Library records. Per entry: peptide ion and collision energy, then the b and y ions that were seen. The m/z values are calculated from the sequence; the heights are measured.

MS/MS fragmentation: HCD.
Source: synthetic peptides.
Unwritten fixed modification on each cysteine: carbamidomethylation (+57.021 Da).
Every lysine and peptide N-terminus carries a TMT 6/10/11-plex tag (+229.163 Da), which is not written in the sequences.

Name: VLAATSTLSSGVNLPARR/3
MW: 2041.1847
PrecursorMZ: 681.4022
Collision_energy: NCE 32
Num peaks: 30
175.119 90 y1
250.159 30 y4^2
306.701 17 y5^2
329.239 77 b1
331.220 10 y2
363.722 11 y6^2
402.257 4 y3
413.256 10 y7^2
441.767 14 y8^2
442.323 34 b2
499.310 39 y4
513.360 28 b3
528.799 21 y10^2
584.397 31 b4
585.341 10 y11^2
612.394 7 y5
635.865 13 y12^2
679.381 23 y13^2
685.445 27 b5
726.437 21 y6
729.905 14 y14^2
765.423 31 y15^2
772.477 23 b6
800.942 45 y16^2
857.484 100 y17^2
873.524 34 b7
934.544 65 b17^2
986.608 11 b8
1056.591 13 y10
1073.640 8 b9

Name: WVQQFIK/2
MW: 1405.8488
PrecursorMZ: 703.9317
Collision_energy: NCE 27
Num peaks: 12
376.276 97 y1
416.250 100 b1
489.360 32 y2
515.318 53 b2
636.428 30 y3
643.377 27 b3
764.487 15 y4
771.435 15 b4
892.545 21 y5
918.503 12 b5
991.614 25 y6
1031.588 12 b6

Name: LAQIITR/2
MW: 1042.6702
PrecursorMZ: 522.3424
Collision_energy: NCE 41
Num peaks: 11
175.119 71 y1
276.167 9 y2
343.254 21 b1
389.251 6 y3
414.291 28 b2
502.335 6 y4
542.350 100 b3
630.393 9 y5
655.434 55 b4
701.430 26 y6
768.518 12 b5

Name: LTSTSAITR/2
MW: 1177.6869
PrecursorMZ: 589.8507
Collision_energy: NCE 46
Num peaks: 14
175.119 100 y1
276.167 9 y2
343.254 19 b1
389.251 2 y3
444.302 10 b2
531.334 9 b3
547.320 5 y5
632.382 13 b4
648.367 3 y6
719.414 33 b5
735.400 6 y7
790.451 17 b6
836.447 10 y8
903.535 3 b7

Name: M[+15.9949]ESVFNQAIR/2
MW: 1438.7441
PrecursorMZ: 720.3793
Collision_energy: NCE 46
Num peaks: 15
175.119 100 y1
288.203 13 y2
359.240 14 y3
377.206 3 b1
487.299 11 y4
506.248 5 b2
593.280 12 b3
601.342 13 y5
692.349 12 b4
748.410 13 y6
839.417 4 b5
847.478 18 y7
934.510 20 y8
953.460 1 b6
1063.553 13 y9

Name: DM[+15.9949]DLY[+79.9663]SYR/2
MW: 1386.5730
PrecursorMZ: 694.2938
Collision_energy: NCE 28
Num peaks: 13
175.119 100 y1
338.182 9 y2
345.197 58 b1
425.214 6 y3
607.260 78 b3
668.244 10 y4
720.344 12 b4
781.328 82 y5
896.355 8 y6
963.373 12 b5
1043.390 18 y7
1050.405 11 b6
1213.469 21 b7

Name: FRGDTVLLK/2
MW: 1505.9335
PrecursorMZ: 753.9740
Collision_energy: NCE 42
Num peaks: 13
376.276 100 y1
377.239 13 b1
489.360 28 y2
533.340 20 b2
590.361 8 b3
602.444 21 y3
701.512 8 y4
705.388 77 b4
802.560 18 y5
806.436 9 b5
974.608 15 y7
1018.588 12 b7
1131.672 11 b8

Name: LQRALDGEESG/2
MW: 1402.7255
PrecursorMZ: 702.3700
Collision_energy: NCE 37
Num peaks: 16
163.071 10 y2
292.114 1 y3
343.254 5 b1
406.271 5 b5^2
463.785 100 b6^2
471.313 4 b2
492.295 4 b7^2
556.817 22 b8^2
621.338 26 b9^2
627.414 2 b3
664.854 8 b10^2
811.535 1 b5
926.562 3 b6
1061.486 2 y10
1112.626 2 b8
1241.669 1 b9

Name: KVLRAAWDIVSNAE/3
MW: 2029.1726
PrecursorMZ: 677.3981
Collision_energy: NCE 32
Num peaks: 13
148.060 23 y1
219.098 35 y2
333.140 5 y3
420.173 6 y4
478.344 2 b4^2
549.382 3 b6^2
642.421 4 b7^2
699.935 100 b8^2
756.477 77 b9^2
806.011 53 b10^2
849.527 25 b11^2
906.548 31 b12^2
942.067 5 b13^2